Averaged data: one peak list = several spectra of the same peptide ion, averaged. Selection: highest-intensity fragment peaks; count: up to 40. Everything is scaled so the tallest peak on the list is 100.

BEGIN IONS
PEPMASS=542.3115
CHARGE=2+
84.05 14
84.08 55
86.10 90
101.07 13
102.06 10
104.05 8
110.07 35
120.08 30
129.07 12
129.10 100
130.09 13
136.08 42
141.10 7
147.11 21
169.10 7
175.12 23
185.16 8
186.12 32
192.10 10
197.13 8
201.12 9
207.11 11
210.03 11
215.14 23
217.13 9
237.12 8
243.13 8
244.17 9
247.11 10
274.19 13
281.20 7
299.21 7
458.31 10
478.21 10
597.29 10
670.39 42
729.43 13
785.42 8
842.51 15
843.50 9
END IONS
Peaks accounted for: y1+ at 175.12, y4+ at 458.31, y6+ at 670.39, y7+ at 785.42, b2+ at 186.12, b3+ at 299.21, b2-NH3+ at 169.10, b3-H2O+ at 281.20, imm. K-NH3 at 84.08, imm. L/I at 86.10
Candidate: GKIDPDLIGR
Confidence: secure, 99%
Chemical formula: C47H82N14O15 | Monoisotopic mass: 1082.6084 Da | Protein match: Uncharacterized protein YegU (yegU, P76418) | Location: 78-87 | Order taken from the database: G1-K2, P5-D6, L7-G9

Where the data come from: The analysed material came from Escherichia coli. Dissociation method: HCD.